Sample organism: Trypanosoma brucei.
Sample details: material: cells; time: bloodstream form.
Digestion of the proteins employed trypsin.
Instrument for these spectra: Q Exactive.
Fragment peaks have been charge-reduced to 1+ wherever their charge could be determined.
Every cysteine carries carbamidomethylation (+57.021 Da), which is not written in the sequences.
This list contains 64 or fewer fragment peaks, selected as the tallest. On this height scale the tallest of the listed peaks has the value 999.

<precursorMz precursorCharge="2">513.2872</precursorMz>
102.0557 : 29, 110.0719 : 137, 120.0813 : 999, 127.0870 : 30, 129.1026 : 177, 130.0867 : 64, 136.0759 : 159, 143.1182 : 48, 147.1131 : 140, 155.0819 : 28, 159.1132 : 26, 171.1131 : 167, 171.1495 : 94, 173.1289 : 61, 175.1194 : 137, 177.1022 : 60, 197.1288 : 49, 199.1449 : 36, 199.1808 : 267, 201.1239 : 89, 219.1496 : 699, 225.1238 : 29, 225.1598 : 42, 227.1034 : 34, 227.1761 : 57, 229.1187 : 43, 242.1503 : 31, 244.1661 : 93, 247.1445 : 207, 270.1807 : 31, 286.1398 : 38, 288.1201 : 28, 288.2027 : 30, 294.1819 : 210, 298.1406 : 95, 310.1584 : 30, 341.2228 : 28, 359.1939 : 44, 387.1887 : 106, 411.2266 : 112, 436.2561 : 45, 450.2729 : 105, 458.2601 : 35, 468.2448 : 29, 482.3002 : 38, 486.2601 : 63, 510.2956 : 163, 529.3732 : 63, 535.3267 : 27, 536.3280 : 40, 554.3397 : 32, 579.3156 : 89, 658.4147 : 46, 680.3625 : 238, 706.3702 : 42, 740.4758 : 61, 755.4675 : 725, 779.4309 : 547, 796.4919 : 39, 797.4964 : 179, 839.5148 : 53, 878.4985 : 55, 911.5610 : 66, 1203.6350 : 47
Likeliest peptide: FVVTEGVFK - 99%
Formula: C50H76N10O13; Precursor error: +0.5 ppm; Matched intensity: 53%; Bonds covered: 7 of 8; Source protein: serine C-palmitoyltransferase (Tb04.5E12.470, Q580D0); Residues: 251-259; Protein's organism: Trypanosoma brucei; Order taken from the database: G6-V7
Peak identities:
102.0557 : 29 immonium E, 110.0719 : 137 ?, 120.0813 : 999 immonium F, 127.0870 : 30 ?, 129.1026 : 177 y1-H2O, 130.0867 : 64 y1-NH3, 136.0759 : 159 ?, 143.1182 : 48 ?, 147.1131 : 140 y1, 155.0819 : 28 ?, 159.1132 : 26 ?, 171.1131 : 167 ?, 171.1495 : 94 VV-CO internal, 173.1289 : 61 VT-CO internal, 175.1194 : 137 ?, 177.1022 : 60 ?, 197.1288 : 49 ?, 199.1449 : 36 VV internal, 199.1808 : 267 ?, 201.1239 : 89 VT internal, 219.1496 : 699 a2, 225.1238 : 29 ?, 225.1598 : 42 ?, 227.1034 : 34 ?, 227.1761 : 57 ?, 229.1187 : 43 ?, 242.1503 : 31 ?, 244.1661 : 93 ?, 247.1445 : 207 b2, 270.1807 : 31 ?, 286.1398 : 38 EGV internal, 288.1201 : 28 TEG internal, 288.2027 : 30 ?, 294.1819 : 210 y2, 298.1406 : 95 ?, 310.1584 : 30 ?, 341.2228 : 28 ?, 359.1939 : 44 ?, 387.1887 : 106 VTEG internal, 411.2266 : 112 ?, 436.2561 : 45 ?, 450.2729 : 105 y4, 458.2601 : 35 ?, 468.2448 : 29 ?, 482.3002 : 38 ?, 486.2601 : 63 ?, 510.2956 : 163 ?, 529.3732 : 63 ?, 535.3267 : 27 ?, 536.3280 : 40 ?, 554.3397 : 32 ?, 579.3156 : 89 y5, 658.4147 : 46 ?, 680.3625 : 238 y6, 706.3702 : 42 ?, 740.4758 : 61 ?, 755.4675 : 725 ?, 779.4309 : 547 y7, 796.4919 : 39 ?, 797.4964 : 179 ?, 839.5148 : 53 ?, 878.4985 : 55 y8, 911.5610 : 66 ?, 1203.6350 : 47 ?